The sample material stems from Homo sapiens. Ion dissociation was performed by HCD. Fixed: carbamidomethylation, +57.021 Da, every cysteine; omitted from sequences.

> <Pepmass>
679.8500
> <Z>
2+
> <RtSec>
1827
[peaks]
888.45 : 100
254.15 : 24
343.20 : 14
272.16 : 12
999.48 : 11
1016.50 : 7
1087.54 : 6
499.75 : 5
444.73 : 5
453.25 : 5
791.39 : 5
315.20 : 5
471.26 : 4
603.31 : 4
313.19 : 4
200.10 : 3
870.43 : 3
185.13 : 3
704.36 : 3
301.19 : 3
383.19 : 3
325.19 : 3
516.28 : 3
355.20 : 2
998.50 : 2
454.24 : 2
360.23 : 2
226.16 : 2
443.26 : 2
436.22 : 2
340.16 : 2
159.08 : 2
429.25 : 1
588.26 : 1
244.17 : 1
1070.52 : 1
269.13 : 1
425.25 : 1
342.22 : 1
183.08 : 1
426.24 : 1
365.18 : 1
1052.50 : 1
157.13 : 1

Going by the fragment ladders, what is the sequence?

Precursor m/z 679.8500 at 2+ works out to 1357.685 Da neutral mass.

y series | from C-terminus | start H2O + H+ (19.018):
y2 244.17: +225.15 = possibly K + P
y3 301.19: +57.02 = G
y4 429.25: +128.06 = Q
y5 516.28: +87.03 = S
y6 603.31: +87.03 = S
y7 704.36: +101.05 = T
y8 791.39: +87.03 = S
y9 888.45: +97.06 = P
y10 1016.50: +128.05 = Q
y11 1087.54: +71.04 = A
MH+ - last y ion: 271.15 = a stretch that the mass alone does not identify

From a start of one proton (1.007), the b ions read from the N-terminal end:
b2 159.08: +158.07 = possibly A + S, or G + T
b3 272.16: +113.08 = L/I
b4 343.20: +71.04 = A
b5 471.26: +128.06 = Q

So far the sequence reads {158.07}LAQPSTSSQG{225.15}, with masses in place of the unread parts. Any L could be I.

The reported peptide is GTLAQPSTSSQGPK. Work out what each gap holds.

GT accounts for the 158.07 gap (calc. 158.069).
PK accounts for the 225.15 gap (calc. 225.148).
Peptide mass: 1357.684 Da (calculated).

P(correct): 99%
Interpreted peaks:
ion	m/z
y2+	244.17
y3+	301.19
y4+	429.25
y5+	516.28
y6+	603.31
y7+	704.36
y8+	791.39
y9+	888.45
y9++	444.73
y10+	1016.50
y11+	1087.54
b2+	159.08
b3+	272.16
b4+	343.20
b5+	471.26
y2-H2O+	226.16
y9-H2O+	870.43
y10-H2O+	998.50
y10-NH3+	999.48
y10-H2O++	499.75
y11-NH3+	1070.52
b3-H2O+	254.15
b4-H2O+	325.19
b5-H2O+	453.25
a4+	315.20
a5+	443.26
int(LA-CO)	157.13
int(LA)	185.13
int(AQ)	200.10
int(LAQ)	313.19
int(PSTSSQ)	588.26